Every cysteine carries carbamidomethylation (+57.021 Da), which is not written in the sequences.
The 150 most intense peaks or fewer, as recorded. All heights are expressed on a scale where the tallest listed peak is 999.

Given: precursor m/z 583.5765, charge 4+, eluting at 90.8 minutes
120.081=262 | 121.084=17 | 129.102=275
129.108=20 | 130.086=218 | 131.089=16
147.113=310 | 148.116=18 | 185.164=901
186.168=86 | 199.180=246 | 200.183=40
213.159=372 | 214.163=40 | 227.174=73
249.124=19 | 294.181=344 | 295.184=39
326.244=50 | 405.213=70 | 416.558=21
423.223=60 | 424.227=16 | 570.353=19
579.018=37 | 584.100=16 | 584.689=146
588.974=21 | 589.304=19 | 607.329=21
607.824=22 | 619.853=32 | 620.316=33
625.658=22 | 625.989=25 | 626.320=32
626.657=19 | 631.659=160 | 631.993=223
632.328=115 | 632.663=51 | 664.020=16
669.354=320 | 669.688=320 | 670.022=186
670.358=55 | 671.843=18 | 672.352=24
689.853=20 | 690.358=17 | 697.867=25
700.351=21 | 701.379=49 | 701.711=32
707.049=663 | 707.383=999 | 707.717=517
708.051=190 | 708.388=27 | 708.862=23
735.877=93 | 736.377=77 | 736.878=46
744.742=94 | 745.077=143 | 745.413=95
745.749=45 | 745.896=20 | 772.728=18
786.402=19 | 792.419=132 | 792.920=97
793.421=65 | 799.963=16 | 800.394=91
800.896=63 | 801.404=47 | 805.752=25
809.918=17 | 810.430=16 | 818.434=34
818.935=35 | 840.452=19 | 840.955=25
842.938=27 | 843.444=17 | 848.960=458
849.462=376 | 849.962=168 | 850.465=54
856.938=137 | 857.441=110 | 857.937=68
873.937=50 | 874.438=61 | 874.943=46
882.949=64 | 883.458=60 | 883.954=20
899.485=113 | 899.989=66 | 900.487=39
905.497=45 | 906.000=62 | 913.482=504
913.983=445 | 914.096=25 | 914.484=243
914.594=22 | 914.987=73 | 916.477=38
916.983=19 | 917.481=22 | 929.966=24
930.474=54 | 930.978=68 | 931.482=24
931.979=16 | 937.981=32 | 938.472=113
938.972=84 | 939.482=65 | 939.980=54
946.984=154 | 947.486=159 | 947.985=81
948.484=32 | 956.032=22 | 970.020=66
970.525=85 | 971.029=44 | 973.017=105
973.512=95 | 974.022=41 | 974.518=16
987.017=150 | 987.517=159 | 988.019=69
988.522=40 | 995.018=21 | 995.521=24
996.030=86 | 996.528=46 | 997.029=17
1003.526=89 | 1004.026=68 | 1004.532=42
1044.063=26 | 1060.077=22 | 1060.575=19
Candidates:
1. VILIQEQLSRNRMIVDEFK: 0.98
Mods: none
Elemental formula: C103H175N29O30S
Theoretical neutral mass: 2330.2780 Da
Precursor mass error: -0.5 ppm
Share of listed intensity explained: 60%
Bonds covered: 10 of 18
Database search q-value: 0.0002
Source protein: DNA-directed RNA polymerase subunit beta (LOC113506057, A0A7E5WV50)
Residues: 179-197
Organism: Trichoplusia ni
Precursor neutral mass: 2330.277 Da
Identified fragments:
ion	m/z
y1	147.113
y2	294.181
y3	423.223
y11^2	697.867
y13^2	818.434
y14^2	882.949
y14^3	588.974
y15^2	946.984
y15^3	631.659
y16^2	1003.526
y16^3	669.354
y17^2	1060.077
y17^3	707.049
y18^3	744.742
b2	213.159
b3	326.244
y1-H2O	129.102
y1-NH3	130.086
y3-H2O	405.213
y12-NH3^2	745.896
y13-NH3^2	809.918
y14-NH3^2	874.438
y15-H2O^2	937.981
y15-NH3^2	938.472
y16-NH3^2	995.018
a2	185.164
int. IL-CO	199.180
int. IL	227.174
imm F	120.081
imm F 13C	121.084
y1-NH3 13C	131.089
y1 13C	148.116
a2 13C	186.168
int. IL-CO 13C	200.183
b2 13C	214.163
y2 13C	295.184
y3 13C	424.227
y14^3 13C	589.304
y15^3 13C	631.993
y15^3 13C2	632.328
y15^3 13C3	632.663
y16^3 13C	669.688
y16^3 13C2	670.022
y16^3 13C3	670.358
y17^3 13C	707.383
y17^3 13C2	707.717
y17^3 13C3	708.051
y18^3 13C	745.077
y18^3 13C2	745.413
y18^3 13C3	745.749
y13^2 13C	818.935
y14-NH3^2 13C	874.943
y14^2 13C	883.458
y14^2 13C2	883.954
y15-NH3^2 13C	938.972
y15-NH3^2 13C2	939.482
y15-NH3^2 13C3	939.980
y15^2 13C	947.486
y15^2 13C2	947.985
y15^2 13C3	948.484
y16-NH3^2 13C	995.521
y16^2 13C	1004.026
y16^2 13C2	1004.532
y17^2 13C	1060.575

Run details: The sample is from Trichoplusia ni. Sample details: strain: High Five cells; material: purified recombinant human UBR4/KCMF1/CALM1 complex with copurified insect proteins; extract: HisTrap affinity and size-exclusion purification. Digested with trypsin. Acquisition details: instrument Orbitrap Exploris 480, fragmentation HCD.